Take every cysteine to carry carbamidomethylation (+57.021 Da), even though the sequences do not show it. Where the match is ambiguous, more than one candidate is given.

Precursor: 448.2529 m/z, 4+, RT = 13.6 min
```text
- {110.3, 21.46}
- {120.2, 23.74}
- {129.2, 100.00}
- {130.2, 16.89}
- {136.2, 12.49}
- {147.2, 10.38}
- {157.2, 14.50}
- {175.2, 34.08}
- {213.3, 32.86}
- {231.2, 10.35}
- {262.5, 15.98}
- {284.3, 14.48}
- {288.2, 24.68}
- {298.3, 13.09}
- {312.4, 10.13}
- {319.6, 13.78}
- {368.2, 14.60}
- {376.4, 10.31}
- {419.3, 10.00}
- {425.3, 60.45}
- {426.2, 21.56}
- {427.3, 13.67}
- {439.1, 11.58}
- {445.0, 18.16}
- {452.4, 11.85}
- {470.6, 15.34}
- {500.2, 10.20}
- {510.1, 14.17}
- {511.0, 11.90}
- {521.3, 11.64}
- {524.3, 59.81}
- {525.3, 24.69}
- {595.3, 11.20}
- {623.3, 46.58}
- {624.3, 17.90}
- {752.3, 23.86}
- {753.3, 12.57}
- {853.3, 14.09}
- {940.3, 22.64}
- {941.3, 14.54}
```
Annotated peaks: 175.2 -> y1, 213.3 -> y3++, 262.5 -> y4++, 284.3 -> b8+++, 288.2 -> y2, 298.3 -> b5++, 312.4 -> y5++, 425.3 -> y3, 426.2 -> y3 isotope, 445.0 -> y12+++, 470.6 -> y8++, 524.3 -> y4, 525.3 -> y4 isotope, 595.3 -> b5, 623.3 -> y5, 624.3 -> y5 isotope, 752.3 -> y6, 753.3 -> y6 isotope, 853.3 -> y7, 940.3 -> y8, 941.3 -> y8 isotope
Call: VKTEHAALSTEVVHLR - 0.99
Modifications: none
Neutral mass: 1788.982 Da

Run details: Species listed for the study: Drosophila melanogaster and Homo sapiens. Sample conditions: strain: S2. The proteins had been digested by trypsin. The mass spectrometer was Orbitrap Fusion. Expect fragment mass errors of up to 0.5 m/z.